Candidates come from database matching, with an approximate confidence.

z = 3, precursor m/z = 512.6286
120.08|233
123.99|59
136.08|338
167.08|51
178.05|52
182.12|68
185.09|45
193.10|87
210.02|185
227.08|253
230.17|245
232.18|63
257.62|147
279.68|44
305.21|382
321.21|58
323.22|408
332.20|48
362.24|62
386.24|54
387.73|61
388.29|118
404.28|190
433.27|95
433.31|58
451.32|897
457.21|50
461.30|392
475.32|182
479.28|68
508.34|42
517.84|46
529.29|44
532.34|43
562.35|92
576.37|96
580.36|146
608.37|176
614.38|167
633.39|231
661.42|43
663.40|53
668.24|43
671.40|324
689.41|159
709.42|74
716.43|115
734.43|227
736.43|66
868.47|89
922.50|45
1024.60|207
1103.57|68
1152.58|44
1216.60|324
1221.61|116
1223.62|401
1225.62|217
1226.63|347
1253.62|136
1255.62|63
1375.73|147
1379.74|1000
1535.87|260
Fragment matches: 451.32 = y_1; 614.38 = y_2; 671.40 = y_3; 404.28 = b_1; 475.32 = b_2; 576.37 = b_3; 633.39 = b_4; 734.43 = b_5; 922.50 = b_7; 433.31 = y_1-H2O; 716.43 = b_5-H2O; 1535.87 = prec; 136.08 = immonium Y; 305.21 = cleaved tag
Top hit: [+304.2071]-VATGTMGYK[+304.2071]
Estimated confidence: confident, 99%
Calculated monoisotopic mass: 1534.8674 Da
Matched intensity: 33%
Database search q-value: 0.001
Stretches of unproven order: none

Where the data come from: Digested with trypsin. MS/MS acquired on Orbitrap Exploris 480. Fragments with a clear isotope pattern were recalculated as singly charged ions.